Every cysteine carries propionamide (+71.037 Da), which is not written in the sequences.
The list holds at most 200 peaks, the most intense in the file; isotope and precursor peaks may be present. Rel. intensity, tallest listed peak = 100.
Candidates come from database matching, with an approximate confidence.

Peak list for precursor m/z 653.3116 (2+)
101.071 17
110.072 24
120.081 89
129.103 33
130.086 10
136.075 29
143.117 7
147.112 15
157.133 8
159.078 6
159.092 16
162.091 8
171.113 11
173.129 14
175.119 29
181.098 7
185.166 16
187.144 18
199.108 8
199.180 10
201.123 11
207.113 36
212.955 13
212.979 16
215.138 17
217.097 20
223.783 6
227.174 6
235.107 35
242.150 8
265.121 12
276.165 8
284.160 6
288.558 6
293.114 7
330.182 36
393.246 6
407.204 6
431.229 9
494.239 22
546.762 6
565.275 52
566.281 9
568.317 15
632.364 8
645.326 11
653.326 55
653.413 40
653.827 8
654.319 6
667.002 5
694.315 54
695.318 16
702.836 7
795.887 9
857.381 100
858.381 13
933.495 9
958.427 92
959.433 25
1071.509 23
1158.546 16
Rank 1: FSLTYEASMTR 99%
Elemental formula: C57H88N14O19S
Monoisotopic mass: 1304.6071 Da
Mass error: +1.2 ppm
Explained intensity: 64%
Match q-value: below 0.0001
Protein match: Carnitine O-palmitoyltransferase 1, muscle isoform (CPT1A, A0A3Q1M507)
Location: 585-595
Taxon: Bos taurus
Measured neutral mass: 1304.609 Da
Residues whose order the peaks leave open: none
Interpreted peaks: 120.081 F immonium, 136.075 Y immonium, 159.078 internal AS, 173.129 internal SL-28, 175.119 y1, 187.144 internal LT-28, 201.123 internal SL, 207.113 a2, 215.138 internal LT, 217.097 b2-18, 235.107 b2, 276.165 y2, 293.114 internal YE, 330.182 b3-18, 407.204 y3, 431.229 b4-18, 494.239 y4, 565.275 y5, 566.281 y5 isotope, 694.315 y6, 695.318 y6 isotope, 857.381 y7, 858.381 y7 isotope, 958.427 y8, 959.433 y8 isotope, 1071.509 y9, 1158.546 y10

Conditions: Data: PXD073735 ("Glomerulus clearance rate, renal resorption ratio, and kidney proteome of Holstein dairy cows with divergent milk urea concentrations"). The sample material stems from Bos taurus. Conditions of this sample: strain: German Holstein; material: kidney cortex and medulla; medium: total mixed ration, 15% crude protein. Proteolysis was carried out with trypsin. The mass spectrometer was Q Exactive HF.